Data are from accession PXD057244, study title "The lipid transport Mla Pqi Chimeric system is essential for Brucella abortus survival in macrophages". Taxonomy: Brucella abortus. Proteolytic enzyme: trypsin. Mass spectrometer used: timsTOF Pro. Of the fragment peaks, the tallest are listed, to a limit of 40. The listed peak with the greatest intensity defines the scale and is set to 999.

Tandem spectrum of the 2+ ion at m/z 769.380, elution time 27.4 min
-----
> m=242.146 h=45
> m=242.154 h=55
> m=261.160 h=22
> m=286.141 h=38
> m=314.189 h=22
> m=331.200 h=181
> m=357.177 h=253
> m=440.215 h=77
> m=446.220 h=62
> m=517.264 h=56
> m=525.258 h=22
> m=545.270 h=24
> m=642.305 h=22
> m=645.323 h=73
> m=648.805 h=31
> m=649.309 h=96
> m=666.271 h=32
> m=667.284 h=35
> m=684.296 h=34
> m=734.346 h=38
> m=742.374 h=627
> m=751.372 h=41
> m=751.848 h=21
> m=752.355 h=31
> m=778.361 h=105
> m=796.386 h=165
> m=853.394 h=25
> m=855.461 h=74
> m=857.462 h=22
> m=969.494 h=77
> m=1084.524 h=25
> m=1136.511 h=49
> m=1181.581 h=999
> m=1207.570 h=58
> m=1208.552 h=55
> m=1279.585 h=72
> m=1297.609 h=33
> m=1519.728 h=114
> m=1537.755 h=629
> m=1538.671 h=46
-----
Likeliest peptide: AGLDPDNLPQADPSK
Assignment confidence: firm
Close rivals: none found
Mods: none
Molecular formula: C65H104N18O25
Calculated monoisotopic mass: 1536.7420 Da
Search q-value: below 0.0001
Identified fragments: 242.146: b3; 286.141: GLD internal; 331.200: y3; 357.177: b4; 440.215: PDNL internal; 446.220: y4; 517.264: y5; 645.323: y6; 648.805: y12^2; 666.271: b7-NH3; 742.374: y7; 778.361: b8-H2O; 796.386: b8; 855.461: y8; 969.494: y9; 1084.524: y10; 1181.581: y11; 1207.570: b12; 1279.585: y12-NH3; 1537.755: precursor